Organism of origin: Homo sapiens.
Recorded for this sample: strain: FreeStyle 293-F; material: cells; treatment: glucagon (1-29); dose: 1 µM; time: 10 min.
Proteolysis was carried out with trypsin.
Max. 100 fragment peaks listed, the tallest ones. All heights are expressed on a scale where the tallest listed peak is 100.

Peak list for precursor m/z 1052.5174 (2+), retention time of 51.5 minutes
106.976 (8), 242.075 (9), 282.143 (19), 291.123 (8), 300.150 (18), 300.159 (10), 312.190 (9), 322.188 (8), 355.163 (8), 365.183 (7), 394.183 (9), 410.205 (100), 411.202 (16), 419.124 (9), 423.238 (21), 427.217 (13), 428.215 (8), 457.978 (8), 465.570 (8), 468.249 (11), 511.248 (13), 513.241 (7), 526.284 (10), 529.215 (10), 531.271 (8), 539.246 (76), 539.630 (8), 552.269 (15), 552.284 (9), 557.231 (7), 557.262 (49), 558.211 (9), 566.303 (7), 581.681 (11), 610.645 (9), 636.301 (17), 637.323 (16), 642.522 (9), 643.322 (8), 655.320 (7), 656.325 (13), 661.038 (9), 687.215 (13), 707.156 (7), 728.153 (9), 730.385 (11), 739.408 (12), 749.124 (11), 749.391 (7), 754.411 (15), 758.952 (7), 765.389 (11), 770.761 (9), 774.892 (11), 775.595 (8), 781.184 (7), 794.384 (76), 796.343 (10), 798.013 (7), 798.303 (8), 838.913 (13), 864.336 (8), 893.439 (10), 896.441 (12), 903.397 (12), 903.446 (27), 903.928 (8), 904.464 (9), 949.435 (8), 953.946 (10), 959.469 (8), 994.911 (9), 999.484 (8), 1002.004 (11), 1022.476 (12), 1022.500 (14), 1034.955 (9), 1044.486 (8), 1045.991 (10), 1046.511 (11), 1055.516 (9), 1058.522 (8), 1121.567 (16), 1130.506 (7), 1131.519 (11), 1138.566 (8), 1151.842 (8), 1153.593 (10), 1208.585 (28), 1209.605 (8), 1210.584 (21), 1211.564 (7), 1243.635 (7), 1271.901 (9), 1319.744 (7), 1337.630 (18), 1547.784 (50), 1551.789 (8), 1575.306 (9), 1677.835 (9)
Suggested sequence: (cam)-EIQEPLESVEVNQETFR
How sure: 0.70
Alternative assignments: E(cam)IQEPLESVEVNQETFR (confidence 0.10); none of these (confidence 0.20)
Positional isomers that this scan does not fully resolve.
Ions assigned (best match):
410.205: b3-H2O
794.384: y6
539.246: b4-H2O
1547.784: y13
557.262: b4
1208.585: y10
423.238: y3
282.143: b2-H2O
1337.630: y11
636.301: b5-H2O
1121.567: y9
1022.500: y8
838.913: y14++
896.441: b7
468.249: internal IQEP
765.389: y13-H2O++
893.439: y7
300.159: b2
552.284: y4
959.469: y16++
428.215: b3
322.188: y2
355.163: internal QEP
1211.564: b10
749.391: b6-H2O